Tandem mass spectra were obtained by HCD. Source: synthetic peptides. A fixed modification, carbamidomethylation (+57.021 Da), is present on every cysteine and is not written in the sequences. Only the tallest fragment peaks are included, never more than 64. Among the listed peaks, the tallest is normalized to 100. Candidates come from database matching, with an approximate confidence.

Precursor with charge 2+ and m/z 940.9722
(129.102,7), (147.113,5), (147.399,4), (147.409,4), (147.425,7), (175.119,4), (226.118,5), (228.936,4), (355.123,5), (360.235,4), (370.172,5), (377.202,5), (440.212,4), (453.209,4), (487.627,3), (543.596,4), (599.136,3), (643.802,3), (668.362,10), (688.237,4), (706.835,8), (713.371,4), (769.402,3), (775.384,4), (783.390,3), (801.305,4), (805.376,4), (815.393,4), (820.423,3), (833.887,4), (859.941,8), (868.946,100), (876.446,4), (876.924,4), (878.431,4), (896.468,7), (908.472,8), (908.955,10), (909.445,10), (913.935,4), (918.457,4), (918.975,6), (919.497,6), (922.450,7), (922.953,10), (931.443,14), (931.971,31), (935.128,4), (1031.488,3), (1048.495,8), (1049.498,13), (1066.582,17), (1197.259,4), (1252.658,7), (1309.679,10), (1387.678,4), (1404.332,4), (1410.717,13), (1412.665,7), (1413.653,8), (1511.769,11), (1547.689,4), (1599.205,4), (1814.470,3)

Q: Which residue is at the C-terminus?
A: Lysine [K].

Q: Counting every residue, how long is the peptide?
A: Its length is 18 residues.

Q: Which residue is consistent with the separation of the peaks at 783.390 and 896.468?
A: Measured gap 113.078 versus residue mass 113.084: a match to leucine or isoleucine (L/I).

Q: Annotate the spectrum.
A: 147.113: y1 +K; 377.202: y3 +TE; 668.362: y5 +YK; 783.390: y6 +D; 896.468: y7 +L; 1066.582: y9 +GL; 1252.658: y10 +W; 1309.679: y11 +G; 1410.717: y12 +T; 1511.769: y13 +T; 820.423: y15²⁺ +GA; 868.946: y16²⁺ +P; 370.172: b5; 129.102: y1-H2O; 859.941: y16-H2O²⁺; 453.209: b6-H2O; 931.971: p-H2O²⁺; 226.118: internal-PGA

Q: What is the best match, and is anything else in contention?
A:
1) GSPGATTGWGLLDYKTEK (0.99)

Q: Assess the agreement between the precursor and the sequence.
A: Calculated m/z: 940.9731; error: -0.9 ppm.